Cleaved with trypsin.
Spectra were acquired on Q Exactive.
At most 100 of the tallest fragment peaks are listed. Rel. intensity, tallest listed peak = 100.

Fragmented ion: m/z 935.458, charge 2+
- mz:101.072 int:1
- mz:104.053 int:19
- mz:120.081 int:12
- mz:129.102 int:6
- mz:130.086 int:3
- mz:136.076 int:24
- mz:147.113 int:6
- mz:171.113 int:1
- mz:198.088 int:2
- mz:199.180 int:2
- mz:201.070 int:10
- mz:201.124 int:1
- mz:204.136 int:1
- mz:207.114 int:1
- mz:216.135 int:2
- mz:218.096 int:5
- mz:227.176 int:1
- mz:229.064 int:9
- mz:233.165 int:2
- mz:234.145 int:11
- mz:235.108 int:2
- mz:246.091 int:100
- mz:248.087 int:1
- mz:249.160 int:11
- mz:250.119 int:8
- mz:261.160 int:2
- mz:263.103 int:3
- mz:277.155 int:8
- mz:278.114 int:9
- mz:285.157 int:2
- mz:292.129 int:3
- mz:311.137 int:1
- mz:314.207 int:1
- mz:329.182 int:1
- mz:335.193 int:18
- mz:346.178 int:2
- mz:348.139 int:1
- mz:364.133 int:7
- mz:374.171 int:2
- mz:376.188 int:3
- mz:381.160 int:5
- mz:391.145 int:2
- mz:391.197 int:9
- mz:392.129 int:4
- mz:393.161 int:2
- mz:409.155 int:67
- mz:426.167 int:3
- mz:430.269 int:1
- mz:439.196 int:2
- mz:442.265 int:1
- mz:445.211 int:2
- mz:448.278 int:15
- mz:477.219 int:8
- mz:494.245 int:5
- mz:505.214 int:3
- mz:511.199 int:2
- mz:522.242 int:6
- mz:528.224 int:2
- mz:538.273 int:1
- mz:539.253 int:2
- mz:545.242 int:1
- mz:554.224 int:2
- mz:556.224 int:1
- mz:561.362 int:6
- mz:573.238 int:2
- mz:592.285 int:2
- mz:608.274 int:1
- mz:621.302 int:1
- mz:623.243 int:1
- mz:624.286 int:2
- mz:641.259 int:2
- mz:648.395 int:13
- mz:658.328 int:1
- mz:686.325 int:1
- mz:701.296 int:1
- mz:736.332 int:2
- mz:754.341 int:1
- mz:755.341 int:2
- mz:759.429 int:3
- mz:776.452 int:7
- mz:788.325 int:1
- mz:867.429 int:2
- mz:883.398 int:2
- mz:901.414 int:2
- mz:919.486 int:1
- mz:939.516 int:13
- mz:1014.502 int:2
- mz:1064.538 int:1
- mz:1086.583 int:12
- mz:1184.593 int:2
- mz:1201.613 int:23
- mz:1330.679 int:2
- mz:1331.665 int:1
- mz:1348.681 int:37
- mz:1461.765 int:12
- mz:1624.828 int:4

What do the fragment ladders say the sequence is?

The 2+ precursor at m/z 935.458 corresponds to a neutral mass of 1868.901 Da.

y ions: C-terminus first, starting mass water plus a proton (19.018):
y1 147.113: +128.095 = K
y2 234.145: +87.032 = S
y3 335.193: +101.048 = T
y4 448.278: +113.085 = L/I
y5 561.362: +113.084 = L/I
y6 648.395: +87.033 = S
y7 776.452: +128.057 = Q
y8 939.516: +163.064 = Y
y9 1086.583: +147.067 = F
y10 1201.613: +115.030 = D
y11 1348.681: +147.068 = F
y12 1461.765: +113.084 = L/I
y13 1624.828: +163.063 = Y
The last y ion falls 245.08 short of MH+, which corresponds to maybe M + N; order not shown

Beginning at a proton (1.007), read the b ions from the N-terminus:
b2 246.091: +245.084 = maybe M + N; order not shown
b3 409.155: +163.064 = Y
b4 522.242: +113.087 = L/I

Result: (245.084 Da)YLFDFYQSLLTSK, incomplete where a mass is shown. L = Leu or Ile.

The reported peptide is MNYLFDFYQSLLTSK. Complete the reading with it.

Gap 245.084 -> MN (245.083)
The whole peptide comes to 1868.902 Da, against 1868.901 measured.

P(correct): 99%
Peak assignments: 246.091 b(2) | 409.155 b(3) | 1348.681 y(11) | 136.076 immonium Y | 1201.613 y(10) | 104.053 immonium M | 335.193 y(3) | 448.278 y(4) | 648.395 y(6) | 939.516 y(8) | 1461.765 y(12) | 1086.583 y(9) | 120.081 immonium F | 249.160 internal YL-CO | 234.145 y(2) | 229.064 b(2)-NH3 | 391.197 internal NYL | 278.114 internal NY | 277.155 internal YL | 250.119 internal NY-CO | 776.452 y(7) | 147.113 y(1) | 561.362 y(5) | 522.242 b(4) | 129.102 y(1)-H2O | 494.245 a(4) | 381.160 a(3) | 218.096 a(2) | 1624.828 y(13) | 392.129 b(3)-NH3 | 292.129 internal YQ | 505.214 b(4)-NH3 | 263.103 internal FD | 759.429 y(7)-NH3 | 376.188 internal LFD | 426.167 internal DFY | 130.086 y(1)-NH3 | 439.196 internal FYQ | 261.160 internal LF | 539.253 internal YLFD | 216.135 y(2)-H2O | 573.238 internal FDFY | 235.108 internal FD-CO | 1330.679 y(11)-H2O | 554.224 internal DFYQ | 233.165 internal LF-CO | 1184.593 y(10)-NH3 | 391.145 b(3)-H2O | 199.180 internal LL-CO | 201.124 internal SL | 430.269 y(4)-H2O | 329.182 internal QSL | 311.137 internal FY | 1331.665 y(11)-NH3 | 227.176 internal LL | 442.265 internal QSLL | 314.207 internal SLL | 101.072 immonium Q